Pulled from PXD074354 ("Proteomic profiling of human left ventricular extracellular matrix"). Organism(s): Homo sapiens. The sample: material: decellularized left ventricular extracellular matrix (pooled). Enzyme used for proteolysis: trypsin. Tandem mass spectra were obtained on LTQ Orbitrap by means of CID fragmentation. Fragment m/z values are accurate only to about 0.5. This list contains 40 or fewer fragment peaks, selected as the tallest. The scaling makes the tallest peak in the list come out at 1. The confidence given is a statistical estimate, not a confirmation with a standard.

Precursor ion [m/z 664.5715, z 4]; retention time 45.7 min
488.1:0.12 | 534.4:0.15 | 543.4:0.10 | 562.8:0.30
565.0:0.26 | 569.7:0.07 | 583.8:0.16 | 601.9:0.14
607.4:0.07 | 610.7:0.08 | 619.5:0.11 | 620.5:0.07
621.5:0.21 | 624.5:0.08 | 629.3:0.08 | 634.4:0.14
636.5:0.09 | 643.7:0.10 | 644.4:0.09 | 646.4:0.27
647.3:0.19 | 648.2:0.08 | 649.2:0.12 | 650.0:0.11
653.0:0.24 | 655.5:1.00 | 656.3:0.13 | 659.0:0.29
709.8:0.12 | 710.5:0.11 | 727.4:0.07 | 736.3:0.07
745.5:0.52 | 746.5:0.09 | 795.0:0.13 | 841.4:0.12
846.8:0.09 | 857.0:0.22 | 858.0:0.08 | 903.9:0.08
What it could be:
1. M[+15.9949]GSNDKVGDFVATDLDTGRPSTTVR, probability 90%
Monoisotopic mass: 2654.2606 Da
Mass error: -1.4 ppm
Backbone bonds with an ion: 5 of 24
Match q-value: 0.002
Source protein: Desmoglein-1 (DSG1, Q02413)
Position in protein: 398-422
Organism: Homo sapiens
Measured neutral mass: 2654.257 Da
Termini: one end was not made by the enzyme
Order not fixed by the main ion series: M1-K6, V7-F10, T13-D16, T17-R25
Identified fragments: 709.8 is y13^2, 745.5 is y14^2, 649.2 is b6, 534.4 is b10^2, 583.8 is b11^2, 619.5 is b12^2, 841.4 is b16^2, 795.0 is y15^2 or b23^3